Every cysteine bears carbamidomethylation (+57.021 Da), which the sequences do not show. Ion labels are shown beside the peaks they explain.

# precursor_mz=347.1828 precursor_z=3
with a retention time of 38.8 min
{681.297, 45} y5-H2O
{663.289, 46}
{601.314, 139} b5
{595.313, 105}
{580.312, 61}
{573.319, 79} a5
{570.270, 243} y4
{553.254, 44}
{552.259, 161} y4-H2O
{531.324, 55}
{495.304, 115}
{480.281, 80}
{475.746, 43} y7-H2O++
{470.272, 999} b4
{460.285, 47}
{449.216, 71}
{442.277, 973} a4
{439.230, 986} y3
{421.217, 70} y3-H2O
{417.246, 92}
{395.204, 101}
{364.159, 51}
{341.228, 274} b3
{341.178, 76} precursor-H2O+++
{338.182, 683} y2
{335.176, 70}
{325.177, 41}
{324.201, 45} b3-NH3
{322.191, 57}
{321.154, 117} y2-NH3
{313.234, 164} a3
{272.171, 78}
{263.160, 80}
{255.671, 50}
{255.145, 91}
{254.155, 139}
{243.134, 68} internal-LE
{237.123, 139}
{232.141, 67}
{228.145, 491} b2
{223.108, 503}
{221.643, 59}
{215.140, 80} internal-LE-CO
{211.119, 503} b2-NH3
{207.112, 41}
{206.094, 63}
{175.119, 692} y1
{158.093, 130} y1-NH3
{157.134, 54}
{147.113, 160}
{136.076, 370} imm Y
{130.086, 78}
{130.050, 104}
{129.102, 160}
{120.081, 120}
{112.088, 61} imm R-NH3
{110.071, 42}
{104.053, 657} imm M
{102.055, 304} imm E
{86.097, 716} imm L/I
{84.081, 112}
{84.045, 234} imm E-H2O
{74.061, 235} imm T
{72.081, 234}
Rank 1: ARLEMTYR
Conf.: confident
Modified residues: none; Calculated mass: 1038.5280 Da; Precursor mass error: -1.4 ppm; Protein match: Beta-galactosidase (PBR_1723, D8DW02); Location: 874-881; Organism: Segatella baroniae; Measured neutral mass: 1038.527 Da

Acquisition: Sampled organism(s): Segatella baroniae B14. Sample conditions: strain: B14; material: cells; medium: M2-B. The sample was digested using trypsin. Instrument = Q Exactive HF; fragmentation = HCD.